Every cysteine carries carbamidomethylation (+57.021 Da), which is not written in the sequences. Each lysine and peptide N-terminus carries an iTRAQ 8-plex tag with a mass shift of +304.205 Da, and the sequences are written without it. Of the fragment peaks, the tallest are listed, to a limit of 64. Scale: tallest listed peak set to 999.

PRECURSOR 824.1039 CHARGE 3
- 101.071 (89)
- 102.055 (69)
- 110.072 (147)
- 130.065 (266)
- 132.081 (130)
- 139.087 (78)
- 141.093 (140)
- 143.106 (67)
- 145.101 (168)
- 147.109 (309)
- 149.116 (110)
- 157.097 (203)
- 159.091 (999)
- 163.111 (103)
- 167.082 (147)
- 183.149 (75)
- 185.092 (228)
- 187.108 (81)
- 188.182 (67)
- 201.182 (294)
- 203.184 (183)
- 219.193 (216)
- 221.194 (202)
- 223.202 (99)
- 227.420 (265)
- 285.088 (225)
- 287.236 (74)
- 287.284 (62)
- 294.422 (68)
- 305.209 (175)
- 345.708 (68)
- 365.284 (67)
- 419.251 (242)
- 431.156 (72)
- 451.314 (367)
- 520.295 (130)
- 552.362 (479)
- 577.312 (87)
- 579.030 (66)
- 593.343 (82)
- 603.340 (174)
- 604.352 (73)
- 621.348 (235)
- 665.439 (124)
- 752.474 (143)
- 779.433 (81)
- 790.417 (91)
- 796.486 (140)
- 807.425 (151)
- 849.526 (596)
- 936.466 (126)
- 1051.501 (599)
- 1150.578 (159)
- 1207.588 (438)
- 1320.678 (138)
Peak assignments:
y1 +K 451.31
y2 +T 552.36
y3 +L 665.44
y4 +S 752.47
y5 +P 849.53
b1 +N 419.25
b2 +T 520.30
b3 +T 621.35
b4 +W 807.43
b5 +E 936.47
b6 +D 1051.50
b7 +V 1150.58
b8 +G 1207.59
b9 +L 1320.68
b3-H2O 603.34
a3 593.34
a4 779.43
VG internal 157.10
PS-H2O internal 167.08
PS internal 185.09
WED internal 431.16
imm. E 102.06
imm. W 159.09
intact tag 305.21
First choice: NTTWEDVGLWDPSLTK
How sure: 0.99
Chemical formula: C98[13C]14H172N26[15N]2O34
Calculated monoisotopic mass: 2469.3001 Da
Error: -4.1 ppm
Matched intensity: 60%
Cleavages seen: 14 of 15
Protein: Activity-dependent neuroprotector homeobox protein (ADNP, A0A452G9V2)
Location: 50-65
Neutral mass: 2469.290 Da
Order taken from the database: W10-D11

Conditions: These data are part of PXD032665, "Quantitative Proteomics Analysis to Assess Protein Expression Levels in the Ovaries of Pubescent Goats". The material is from Capra hircus. Recorded for this sample: strain: Anhui white goat; material: ovary; itraq mix: prepubertal and pubertal ovaries. Peptides were produced with trypsin as the protease. Instrument | Q Exactive HF.